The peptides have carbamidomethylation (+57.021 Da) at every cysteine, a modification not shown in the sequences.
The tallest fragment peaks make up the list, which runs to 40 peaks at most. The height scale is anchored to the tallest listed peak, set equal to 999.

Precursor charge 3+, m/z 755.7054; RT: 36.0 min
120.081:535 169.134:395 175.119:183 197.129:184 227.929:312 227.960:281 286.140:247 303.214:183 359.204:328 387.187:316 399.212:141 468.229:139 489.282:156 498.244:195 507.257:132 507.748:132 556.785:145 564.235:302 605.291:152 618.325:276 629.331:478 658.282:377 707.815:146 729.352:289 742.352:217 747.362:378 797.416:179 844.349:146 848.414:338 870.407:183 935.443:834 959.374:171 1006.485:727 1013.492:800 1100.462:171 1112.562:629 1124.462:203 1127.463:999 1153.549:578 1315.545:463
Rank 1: KGSLENPATDVFASTEEGEKR
Probability: 99%
Modifications: none
Monoisotopic mass: 2264.0921 Da
Precursor mass error: +1.0 ppm
Matched intensity: 59%
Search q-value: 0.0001
From protein: 26S proteasome non-ATPase regulatory subunit 12 (PSMD12, G5BVE2)
Protein positions: 330-350
Protein's organism: Heterocephalus glaber
Precursor neutral mass: 2264.094 Da
Residues whose order the peaks leave open: K1-N6, P7-A8, T9-D10, G18-E19
Fragment matches:
y1 +R	175.119
y2 +K	303.214
y4 +GE	489.282
y5 +E	618.325
y6 +E	747.362
y7 +T	848.414
y8 +S	935.443
y8(2+)	468.229
y9 +A	1006.485
y10 +F	1153.549
b6	629.331
b8 +PA	797.416
b8(2+)	399.212
b10 +TD	1013.492
b10(2+)	507.257
b11 +V	1112.562
b11(2+)	556.785
y6-18	729.352
b10-18(2+)	498.244
int GSLE	387.187
imm F	120.081

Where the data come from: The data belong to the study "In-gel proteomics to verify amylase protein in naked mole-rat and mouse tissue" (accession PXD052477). Species in the dataset: Mus musculus and Heterocephalus glaber. Conditions of this sample: extract: in-gel tryptic digest. Proteolysis: trypsin. MS instrument: Orbitrap Exploris 480 | fragmentation: HCD.